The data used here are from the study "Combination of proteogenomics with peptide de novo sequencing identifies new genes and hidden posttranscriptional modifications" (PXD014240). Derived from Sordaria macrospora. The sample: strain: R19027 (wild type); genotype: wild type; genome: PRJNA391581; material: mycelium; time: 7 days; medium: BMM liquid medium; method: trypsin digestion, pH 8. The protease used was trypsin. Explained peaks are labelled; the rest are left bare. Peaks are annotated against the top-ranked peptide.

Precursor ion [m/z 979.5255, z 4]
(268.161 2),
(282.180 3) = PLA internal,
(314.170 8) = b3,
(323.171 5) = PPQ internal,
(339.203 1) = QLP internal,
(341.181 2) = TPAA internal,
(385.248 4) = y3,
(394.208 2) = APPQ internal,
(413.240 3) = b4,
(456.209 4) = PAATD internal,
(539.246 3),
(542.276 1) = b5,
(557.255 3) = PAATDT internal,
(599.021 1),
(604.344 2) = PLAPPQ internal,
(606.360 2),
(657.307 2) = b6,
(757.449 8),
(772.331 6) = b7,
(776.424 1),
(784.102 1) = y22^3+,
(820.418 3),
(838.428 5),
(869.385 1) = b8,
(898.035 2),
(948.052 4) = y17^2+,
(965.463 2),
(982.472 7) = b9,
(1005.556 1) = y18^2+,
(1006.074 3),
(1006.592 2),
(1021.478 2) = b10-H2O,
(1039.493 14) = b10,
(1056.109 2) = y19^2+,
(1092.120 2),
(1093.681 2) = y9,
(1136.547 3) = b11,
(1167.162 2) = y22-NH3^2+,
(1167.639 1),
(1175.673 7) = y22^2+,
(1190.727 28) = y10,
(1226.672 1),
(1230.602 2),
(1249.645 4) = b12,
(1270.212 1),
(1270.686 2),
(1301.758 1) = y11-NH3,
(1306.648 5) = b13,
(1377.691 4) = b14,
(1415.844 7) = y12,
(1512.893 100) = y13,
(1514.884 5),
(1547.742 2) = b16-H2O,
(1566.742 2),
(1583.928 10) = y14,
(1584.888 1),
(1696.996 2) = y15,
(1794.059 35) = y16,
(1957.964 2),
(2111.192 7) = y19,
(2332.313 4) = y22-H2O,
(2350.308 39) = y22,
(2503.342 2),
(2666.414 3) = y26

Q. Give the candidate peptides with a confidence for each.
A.
1. LEAVEDDPLGPLGASTPAATDTPLAPPQPPLKEQLPLR | 0.99

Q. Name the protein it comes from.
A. PX domain-containing protein (SMACR_04449, A0A8S8ZUJ2), residues 72 to 109.

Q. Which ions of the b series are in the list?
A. b3, b4, b5, b6, b7, b8, b9, b10, b11, b12, b13 and b14.

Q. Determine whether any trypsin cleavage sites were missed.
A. The chain stayed uncut after K32, which makes 1.